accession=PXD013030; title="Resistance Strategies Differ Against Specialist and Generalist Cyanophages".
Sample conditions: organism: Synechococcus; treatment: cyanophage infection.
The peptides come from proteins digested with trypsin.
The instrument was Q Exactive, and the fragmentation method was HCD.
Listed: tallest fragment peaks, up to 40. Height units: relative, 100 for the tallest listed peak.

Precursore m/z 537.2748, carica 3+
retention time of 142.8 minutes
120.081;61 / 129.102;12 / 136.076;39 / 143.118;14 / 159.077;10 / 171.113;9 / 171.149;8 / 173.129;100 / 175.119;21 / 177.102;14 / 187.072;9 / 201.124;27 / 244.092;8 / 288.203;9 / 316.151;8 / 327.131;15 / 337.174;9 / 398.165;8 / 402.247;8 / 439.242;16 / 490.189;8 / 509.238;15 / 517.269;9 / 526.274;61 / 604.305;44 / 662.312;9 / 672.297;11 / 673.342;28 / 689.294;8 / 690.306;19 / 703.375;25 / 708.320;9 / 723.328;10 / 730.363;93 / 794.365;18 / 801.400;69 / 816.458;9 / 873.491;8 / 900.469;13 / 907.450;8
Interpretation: DPNAPEVALVSDQVR
Probability correct: 0.90
Also possible: none found
Share of listed intensity explained: 20% | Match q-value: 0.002 | Order taken from the database: D1-N3, P5-V7, Q13-V14
Peak labels:
120.081;61 = n/a / 129.102;12 = n/a / 136.076;39 = n/a / 143.118;14 = n/a / 159.077;10 = n/a / 171.113;9 = n/a / 171.149;8 = n/a / 173.129;100 = n/a / 175.119;21 = y1 / 177.102;14 = n/a / 187.072;9 = n/a / 201.124;27 = n/a / 244.092;8 = n/a / 288.203;9 = n/a / 316.151;8 = n/a / 327.131;15 = b3 / 337.174;9 = n/a / 398.165;8 = b4 / 402.247;8 = y3 / 439.242;16 = n/a / 490.189;8 = n/a / 509.238;15 = n/a / 517.269;9 = y4 / 526.274;61 = n/a / 604.305;44 = y5 / 662.312;9 = n/a / 672.297;11 = n/a / 673.342;28 = n/a / 689.294;8 = n/a / 690.306;19 = n/a / 703.375;25 = y6 / 708.320;9 = n/a / 723.328;10 = b7 / 730.363;93 = n/a / 794.365;18 = b8 / 801.400;69 = n/a / 816.458;9 = y7 / 873.491;8 = n/a / 900.469;13 = n/a / 907.450;8 = b9